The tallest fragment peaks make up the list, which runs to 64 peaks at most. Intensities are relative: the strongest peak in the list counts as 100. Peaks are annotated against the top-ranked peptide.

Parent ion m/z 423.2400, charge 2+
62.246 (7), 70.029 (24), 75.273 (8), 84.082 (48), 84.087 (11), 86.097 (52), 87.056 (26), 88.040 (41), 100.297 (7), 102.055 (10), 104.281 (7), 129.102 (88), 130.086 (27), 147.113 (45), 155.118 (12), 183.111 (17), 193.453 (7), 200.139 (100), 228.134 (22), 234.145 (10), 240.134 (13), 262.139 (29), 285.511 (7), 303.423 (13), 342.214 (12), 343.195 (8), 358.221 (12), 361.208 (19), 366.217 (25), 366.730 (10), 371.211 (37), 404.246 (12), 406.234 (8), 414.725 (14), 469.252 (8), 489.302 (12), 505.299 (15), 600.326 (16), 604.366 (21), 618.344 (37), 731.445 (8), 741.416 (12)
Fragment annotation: 147.113 y1, 262.139 y2, 361.208 y3, 489.302 y4, 618.344 y5, 366.217 y6²⁺, 228.134 b2, 129.102 y1-H2O, 130.086 y1-NH3, 343.195 y3-H2O, 87.056 a1, 200.139 a2, 414.725 prec-NH3²⁺, 84.082 Imm-K-NH3, 86.097 Imm-L/I, 88.040 Imm-D, 102.055 Imm-E
Putative IDs:
#1 NLEKVDK, probability 0.99
Mass error: +0.0 ppm; Bonds covered: 6 of 6; Organism: Bacillus atrophaeus; Order not fixed by the main ion series: none

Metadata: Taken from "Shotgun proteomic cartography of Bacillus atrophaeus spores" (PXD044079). The sample comes from Bacillus atrophaeus ATCC 9372. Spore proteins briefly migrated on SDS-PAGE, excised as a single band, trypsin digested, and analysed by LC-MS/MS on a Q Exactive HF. Sample details: strain: ATCC 9372; material: spores; extract: SDS-PAGE single band, trypsin digest. Cleavage enzyme: trypsin. Acquired on Q Exactive HF.